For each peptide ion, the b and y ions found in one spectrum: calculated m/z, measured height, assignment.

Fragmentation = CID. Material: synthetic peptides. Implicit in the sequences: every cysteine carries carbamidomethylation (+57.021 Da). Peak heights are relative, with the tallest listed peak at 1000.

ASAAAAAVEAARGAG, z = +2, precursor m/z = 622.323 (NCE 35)
204.098 30 y3, 360.199 120 y4, 372.188 10 b5, 431.236 70 y5, 443.225 30 b6
502.273 70 y6, 514.262 60 b7, 520.778 250 b12^2, 549.289 710 b13^2, 584.807 1000 b14^2
586.805 30 y14^2, 613.330 70 b8, 631.316 60 y7, 730.384 60 y8, 742.373 50 b9
801.421 40 y9, 813.410 60 b10, 872.458 30 y10, 884.447 90 b11, 943.496 20 y11
1040.548 180 b12, 1097.570 40 b13

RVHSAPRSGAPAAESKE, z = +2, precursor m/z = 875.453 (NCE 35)
551.305 30 b5, 594.323 10 b12^2, 629.842 30 b13^2, 694.363 260 b14^2, 731.357 50 y7
737.879 20 b15^2, 747.868 30 y15^2, 797.403 20 y16^2, 802.394 1000 y8, 804.459 30 b7
859.416 20 y9, 946.448 30 y10, 1019.549 20 b10, 1199.601 50 y12, 1270.639 20 y13
1357.671 30 y14, 1494.729 30 y15, 1593.798 20 y16

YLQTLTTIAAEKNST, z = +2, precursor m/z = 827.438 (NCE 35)
277.155 30 b2, 321.140 30 y3, 360.680 30 y7^2, 405.213 70 b3, 449.235 210 y4
506.261 50 b4, 574.812 30 y11^2, 578.278 180 y5, 619.345 200 b5, 649.315 360 y6
667.372 30 b12^2, 689.365 80 y13^2, 720.352 680 y7, 724.393 360 b13^2, 745.907 80 y14^2
767.909 1000 b14^2, 833.436 80 y8, 934.484 340 y9, 1005.562 180 b9, 1035.532 530 y10
1076.599 110 b10, 1148.616 80 y11, 1205.641 190 b11, 1249.663 140 y12, 1333.736 130 b12
1377.722 40 y13, 1447.779 120 b13

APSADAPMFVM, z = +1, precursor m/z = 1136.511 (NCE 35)
396.195 20 y3, 442.193 50 b5, 513.230 100 b6, 610.283 10 b7, 624.288 520 y5
695.326 160 y6, 741.324 100 b8, 810.352 10 y7, 881.390 20 y8, 888.392 380 b9
968.422 20 y9, 987.460 1000 b10, 1065.474 30 y10

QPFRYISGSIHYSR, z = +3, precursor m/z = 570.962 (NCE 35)
175.119 111 y1, 226.119 44 b2, 262.151 67 y2, 281.640 355 y4^2, 338.182 111 y5^2
381.698 111 y6^2, 410.209 133 y7^2, 425.214 422 y3, 446.737 22 b7^2, 453.725 289 y8^2
475.248 44 b8^2, 510.267 133 y9^2, 518.764 67 b9^2, 529.288 44 b4, 562.273 1000 y4
591.799 22 y10^2, 643.836 67 b11^2, 669.849 22 y11^2, 675.357 311 y5, 725.367 44 b12^2
743.383 311 y12^2, 762.389 89 y6, 768.883 89 b13^2, 791.910 44 y13^2, 819.411 133 y7
906.443 289 y8, 1019.527 111 y9

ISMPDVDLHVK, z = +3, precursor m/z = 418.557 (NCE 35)
201.123 130 b2, 246.181 20 y2, 248.666 40 y4^2, 306.179 10 y5^2, 332.164 10 b3
355.713 150 y6^2, 383.240 20 y3, 461.753 1000 y8^2, 496.324 40 y4, 504.745 10 b9^2
527.273 660 y9^2, 544.244 70 b5, 554.279 10 b10^2, 570.790 990 y10^2, 611.351 60 y5
710.420 20 y6, 825.446 10 y7, 922.499 70 y8

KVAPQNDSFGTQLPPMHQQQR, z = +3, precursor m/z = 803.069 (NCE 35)
262.663 10 b5^2, 280.151 10 y4^2, 299.208 70 b3, 319.685 10 b6^2, 348.680 20 y5^2
396.261 20 b4, 414.201 40 y6^2, 420.714 20 b8^2, 431.236 30 y3, 462.727 80 y7^2
494.248 40 b9^2, 511.253 1000 y8^2, 522.759 20 b10^2, 524.319 30 b5, 559.295 100 y4
567.795 60 y9^2, 573.283 70 b11^2, 631.825 50 y10^2, 637.312 100 b12^2, 638.362 170 b6
682.349 80 y11^2, 693.854 130 b13^2, 696.354 120 y5, 710.859 50 y12^2, 742.381 80 b14^2
753.389 110 b7, 784.394 40 y13^2, 790.907 40 b15^2, 827.394 40 y6, 827.910 100 y14^2
840.421 30 b8, 856.427 10 b16^2, 885.423 20 y15^2, 924.447 210 y7, 942.445 40 y16^2
987.489 50 b9, 988.986 50 b18^2, 1006.474 40 y17^2, 1021.500 960 y8, 1044.511 50 b10
1053.015 30 b19^2, 1055.000 600 y18^2, 1090.519 320 y19^2, 1117.045 40 b20^2, 1134.584 60 y9
1140.053 70 y20^2, 1145.559 50 b11, 1273.617 70 b12, 1363.690 20 y11, 1386.701 230 b13
1420.711 10 y12, 1654.812 10 y14

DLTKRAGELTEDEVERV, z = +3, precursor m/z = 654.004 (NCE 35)
202.119 24 y3^2, 229.118 108 b2, 229.634 36 b4^2, 274.187 84 y2, 316.174 24 y5^2
330.166 36 b3, 343.203 60 b6^2, 371.714 60 b7^2, 403.230 193 y3, 436.235 145 b8^2
438.209 60 y7^2, 458.261 24 b4, 488.733 84 y8^2, 492.777 193 b9^2, 502.298 374 y4
543.301 229 b10^2, 545.275 277 y9^2, 607.822 494 b11^2, 609.796 663 y10^2, 614.362 603 b5
631.341 892 y5, 638.307 205 y11^2, 665.336 361 b12^2, 673.825 96 y12^2, 685.399 84 b6
729.857 181 b13^2, 742.421 96 b7, 746.368 843 y6, 751.876 277 y13^2, 779.391 157 b14^2
815.923 241 y14^2, 843.913 157 b15^2, 866.447 1000 y15^2, 871.463 145 b8, 875.411 542 y7
921.963 133 b16^2, 922.989 193 y16^2, 976.458 398 y8, 984.547 169 b9, 1085.595 48 b10
1089.542 96 y9, 1214.638 24 b11

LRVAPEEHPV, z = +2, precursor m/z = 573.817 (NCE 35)
215.139 560 y2, 270.192 20 b2, 333.700 40 b6^2, 352.198 40 y3, 439.224 20 y8^2
440.298 90 b4, 466.751 750 b8^2, 481.241 160 y4, 515.277 170 b9^2, 517.275 10 y9^2
537.351 20 b5, 666.393 320 b6, 707.336 60 y6, 778.373 20 y7, 795.436 330 b7
877.441 30 y8, 932.495 1000 b8

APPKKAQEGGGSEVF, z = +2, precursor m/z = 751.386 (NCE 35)
265.155 10 y2, 394.245 30 b4, 481.229 30 y4, 522.340 40 b5, 554.791 20 b12^2
593.377 50 b6, 619.312 330 b13^2, 652.294 50 y7, 667.341 270 y13^2, 668.846 1000 b14^2
715.867 330 y14^2, 721.436 100 b7, 781.336 40 y8, 850.478 150 b8, 907.500 40 b9
909.395 30 y9, 964.521 40 b10, 980.432 40 y10, 1021.543 30 b11, 1108.575 120 b12
1236.622 70 y12, 1237.617 50 b13, 1333.675 250 y13

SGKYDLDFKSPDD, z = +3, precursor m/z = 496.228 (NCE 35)
249.072 22 y2, 273.156 22 b3, 276.127 33 b5^2, 332.669 220 b6^2, 346.124 44 y3
354.664 374 y6^2, 390.182 1000 b7^2, 412.177 308 y7^2, 433.157 154 y4, 436.219 22 b4
463.716 220 b8^2, 468.719 165 y8^2, 527.764 88 b9^2, 551.246 121 b5, 561.251 297 y5
571.280 99 b10^2, 607.764 22 y10^2, 619.806 88 b11^2, 664.330 275 b6, 671.812 66 y11^2
677.320 1000 b12^2, 700.322 33 y12^2, 708.320 539 y6, 779.357 275 b7, 823.347 220 y7
926.425 33 b8

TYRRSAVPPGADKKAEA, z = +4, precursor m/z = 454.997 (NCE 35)
265.118 110 b2, 273.666 110 y5^2, 289.164 40 b4^2, 311.175 60 b8^3, 328.510 10 y10^3
331.179 60 y6^2, 332.680 10 b5^2, 343.526 20 b9^3, 362.533 20 b10^3, 366.698 50 y7^2
368.198 40 b6^2, 386.212 20 b11^3, 395.209 70 y8^2, 414.223 40 y13^3, 418.230 1000 y4
421.219 50 b3, 424.555 30 b12^3, 443.735 610 y9^2, 466.259 50 b8^2, 467.253 30 b13^3
492.261 130 y10^2, 509.951 110 b14^3, 514.785 20 b9^2, 518.290 30 y15^3, 533.630 190 b15^3
541.796 40 y11^2, 543.296 510 b10^2, 546.325 70 y5, 572.644 50 y16^3, 576.644 380 b16^3
577.320 80 b4, 578.815 250 b11^2, 620.830 20 y13^2, 636.328 300 b12^2, 661.352 100 y6
700.376 100 b13^2, 732.389 30 y7, 735.390 10 b6, 764.423 10 b14^2, 789.410 60 y8
886.463 10 y9